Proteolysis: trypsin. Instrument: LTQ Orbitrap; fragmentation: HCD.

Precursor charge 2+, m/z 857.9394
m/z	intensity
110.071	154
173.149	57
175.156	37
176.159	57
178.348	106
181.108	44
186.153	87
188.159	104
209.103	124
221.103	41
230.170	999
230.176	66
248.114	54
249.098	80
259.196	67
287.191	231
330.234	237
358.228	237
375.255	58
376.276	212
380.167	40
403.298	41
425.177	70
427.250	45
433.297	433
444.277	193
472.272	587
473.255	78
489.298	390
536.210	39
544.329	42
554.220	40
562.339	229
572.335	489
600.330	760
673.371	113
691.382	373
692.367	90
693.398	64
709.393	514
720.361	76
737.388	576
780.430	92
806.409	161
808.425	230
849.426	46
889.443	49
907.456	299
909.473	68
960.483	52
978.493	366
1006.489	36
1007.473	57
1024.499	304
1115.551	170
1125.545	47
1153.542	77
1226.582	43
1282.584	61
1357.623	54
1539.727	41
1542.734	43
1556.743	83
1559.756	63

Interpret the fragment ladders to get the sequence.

The precursor, m/z 857.9394 with charge state 2+, has neutral mass 1713.864 Da.

Reading the y ions from the C-terminus, with water plus a proton (19.018) as the start:
y1 376.276: +357.258 = K(+229.16)
y2 433.297: +57.021 = G
y3 562.339: +129.042 = E
y4 691.382: +129.043 = E
y5 806.409: +115.027 = D
y6 907.456: +101.047 = T
y7 978.493: +71.037 = A
y8 1115.551: +137.058 = H
MH+ - last y ion: 599.32 = a gap that this step does not resolve

b series | from N-terminus | start H+ (1.007):
b1 287.191: +286.184 = G with the terminal +229.16
b2 358.228: +71.037 = A
b3 472.272: +114.044 = N
b4 600.330: +128.058 = Q
b5 737.388: +137.058 = H
b6 808.425: +71.037 = A
b7 909.473: +101.048 = T
b8 1024.499: +115.026 = D
b9 1153.542: +129.043 = E
b10 1282.584: +129.042 = E
What is left from the last b ion to MH+ less water: 414.28 = a mass that would fit G + K(+229.16)

(+229.16)-GANQHATDEEGK(+229.16) matches; calculated mass 1713.869 Da.

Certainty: 99%
Peak labels: 110.071 [Imm-H], 181.108 [internal HA-28], 209.103 [internal HA], 230.170 [tag ion], 259.196 [a1], 287.191 [b1], 330.234 [a2], 358.228 [b2], 376.276 [y1], 380.167 [internal NQH], 425.177 [internal HATD], 433.297 [y2], 444.277 [a3], 472.272 [b3], 544.329 [y3-18], 562.339 [y3], 572.335 [a4], 600.330 [b4], 673.371 [y4-18], 691.382 [y4], 709.393 [a5], 720.361 [b5-17], 737.388 [b5], 780.430 [a6], 806.409 [y5], 808.425 [b6], 849.426 [precursor-17(2+)], 889.443 [y6-18], 907.456 [y6], 909.473 [b7], 960.483 [y7-18], 978.493 [y7], 1006.489 [b8-18], 1007.473 [b8-17], 1024.499 [b8], 1115.551 [y8], 1125.545 [a9], 1153.542 [b9], 1226.582 [y9-17], 1282.584 [b10]